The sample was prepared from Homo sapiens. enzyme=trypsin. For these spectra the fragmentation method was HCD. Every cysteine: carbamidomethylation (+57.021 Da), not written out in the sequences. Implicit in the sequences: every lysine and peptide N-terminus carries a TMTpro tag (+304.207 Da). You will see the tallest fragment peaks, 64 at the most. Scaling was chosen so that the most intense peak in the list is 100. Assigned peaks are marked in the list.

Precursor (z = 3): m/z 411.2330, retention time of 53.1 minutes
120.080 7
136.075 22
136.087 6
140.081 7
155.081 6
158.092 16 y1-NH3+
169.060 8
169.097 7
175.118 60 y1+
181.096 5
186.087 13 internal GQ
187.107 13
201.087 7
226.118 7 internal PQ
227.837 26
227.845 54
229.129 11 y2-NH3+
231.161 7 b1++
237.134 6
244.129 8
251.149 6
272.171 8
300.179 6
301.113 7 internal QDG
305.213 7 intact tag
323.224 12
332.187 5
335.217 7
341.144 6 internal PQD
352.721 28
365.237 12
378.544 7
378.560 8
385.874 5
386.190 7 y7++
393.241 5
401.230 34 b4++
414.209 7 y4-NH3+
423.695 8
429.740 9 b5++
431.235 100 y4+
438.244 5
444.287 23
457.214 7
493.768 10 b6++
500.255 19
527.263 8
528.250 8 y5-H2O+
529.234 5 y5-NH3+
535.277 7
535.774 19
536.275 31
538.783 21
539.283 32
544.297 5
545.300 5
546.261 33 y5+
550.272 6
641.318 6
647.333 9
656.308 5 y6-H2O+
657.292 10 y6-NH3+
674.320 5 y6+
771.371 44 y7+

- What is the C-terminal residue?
  That is arginine (R).

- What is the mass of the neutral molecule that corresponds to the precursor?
  Evaluating 3 × (m/z − 1.00728) gives 1230.677 Da.

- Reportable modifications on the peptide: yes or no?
  No.

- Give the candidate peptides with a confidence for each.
  RPQDGQAR (prob. 0.99)

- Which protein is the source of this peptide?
  Monofunctional C1-tetrahydrofolate synthase, mitochondrial (MTHFD1L, Q6UB35), residues 51 to 58.

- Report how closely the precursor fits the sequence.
  Calculated m/z: 411.2324; error: +1.5 ppm.